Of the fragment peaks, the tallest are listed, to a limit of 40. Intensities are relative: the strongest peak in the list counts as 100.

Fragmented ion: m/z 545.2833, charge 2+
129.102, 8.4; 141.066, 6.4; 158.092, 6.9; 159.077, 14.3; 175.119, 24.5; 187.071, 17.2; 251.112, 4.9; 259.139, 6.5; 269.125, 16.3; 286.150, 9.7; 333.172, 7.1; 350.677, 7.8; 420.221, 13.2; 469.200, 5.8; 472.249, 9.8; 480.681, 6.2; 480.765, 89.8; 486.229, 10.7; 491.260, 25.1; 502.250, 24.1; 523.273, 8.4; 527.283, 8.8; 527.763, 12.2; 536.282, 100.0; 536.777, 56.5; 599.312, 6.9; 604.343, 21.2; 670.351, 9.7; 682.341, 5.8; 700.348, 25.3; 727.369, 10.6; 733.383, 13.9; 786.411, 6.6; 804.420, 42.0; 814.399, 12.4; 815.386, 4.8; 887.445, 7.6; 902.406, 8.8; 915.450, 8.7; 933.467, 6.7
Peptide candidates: {"ERAEIAGSTR": "good"}
PTMs: none
Error: -4.9 ppm
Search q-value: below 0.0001
Source protein: Large ribosomal subunit protein uL4 (rplD, F0REZ3)
Location: 53-62
Neutral mass: 1088.552 Da
Stretches of unproven order: none
What each peak is: 158.09 y1-NH3, 175.12 y1, 259.14 y2-NH3, 269.13 b2-NH3, 286.15 b2, 420.22 y4, 469.20 b4-NH3, 472.25 y9-NH3^2, 480.77 y9^2, 486.23 b4, 491.26 y5, 536.28 p-H2O^2, 536.78 p-NH3^2, 599.31 b5, 604.34 y6, 670.35 b6, 727.37 b7, 733.38 y7, 786.41 y8-H2O, 804.42 y8, 814.40 b8, 915.45 b9

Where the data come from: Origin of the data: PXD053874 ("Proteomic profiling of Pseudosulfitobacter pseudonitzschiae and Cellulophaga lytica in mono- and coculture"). Species in the dataset: Cellulophaga lytica and Pseudosulfitobacter pseudonitzschiae. The sample: material: cells from agar colonies; medium: RMAR agar (1.2% agar). Peptides were generated by digestion with trypsin. Peptides were fragmented with HCD and the spectra were recorded on Orbitrap Exploris 480.